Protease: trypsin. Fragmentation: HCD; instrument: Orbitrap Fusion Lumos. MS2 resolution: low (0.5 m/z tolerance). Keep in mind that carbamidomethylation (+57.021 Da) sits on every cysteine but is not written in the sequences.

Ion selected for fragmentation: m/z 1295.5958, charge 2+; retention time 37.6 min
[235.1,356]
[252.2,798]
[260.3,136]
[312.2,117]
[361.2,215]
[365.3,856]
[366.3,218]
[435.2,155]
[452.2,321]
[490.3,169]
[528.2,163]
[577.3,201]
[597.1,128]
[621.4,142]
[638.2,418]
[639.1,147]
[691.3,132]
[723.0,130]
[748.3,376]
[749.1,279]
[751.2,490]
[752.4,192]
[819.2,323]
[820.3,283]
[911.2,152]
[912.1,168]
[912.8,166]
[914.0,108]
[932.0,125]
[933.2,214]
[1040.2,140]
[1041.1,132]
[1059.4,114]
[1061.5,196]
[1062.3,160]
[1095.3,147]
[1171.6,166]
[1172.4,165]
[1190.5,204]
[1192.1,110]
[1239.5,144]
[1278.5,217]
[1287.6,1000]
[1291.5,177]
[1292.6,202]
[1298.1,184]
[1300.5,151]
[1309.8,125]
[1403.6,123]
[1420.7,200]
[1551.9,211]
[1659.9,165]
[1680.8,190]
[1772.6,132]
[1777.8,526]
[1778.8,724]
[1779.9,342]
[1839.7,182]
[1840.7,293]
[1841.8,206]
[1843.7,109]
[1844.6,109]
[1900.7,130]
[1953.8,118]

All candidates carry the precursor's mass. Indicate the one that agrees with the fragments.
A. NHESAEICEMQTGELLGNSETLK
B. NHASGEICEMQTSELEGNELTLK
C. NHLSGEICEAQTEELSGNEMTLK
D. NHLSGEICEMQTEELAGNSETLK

NHLSGEICEMQTEELAGNSETLK, listed as D. Matched b and y ions per candidate: 8 for A, 6 for B, 13 for C and 21 for D.

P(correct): 99%
Assignments: 235.1 -> b2-NH3, 252.2 -> b2, 260.3 -> y2, 361.2 -> y3, 365.3 -> b3, 366.3 -> b3 iso1, 435.2 -> b4-NH3, 452.2 -> b4, 490.3 -> y4, 577.3 -> y5, 621.4 -> b6-NH3, 638.2 -> b6, 639.1 -> b6 iso1, 691.3 -> y6, 748.3 -> y7, 751.2 -> b7, 752.4 -> b7 iso1, 819.2 -> y8, 911.2 -> b8, 1040.2 -> b9, 1061.5 -> y10, 1171.6 -> b10, 1190.5 -> y11, 1291.5 -> y12, 1839.7 -> y16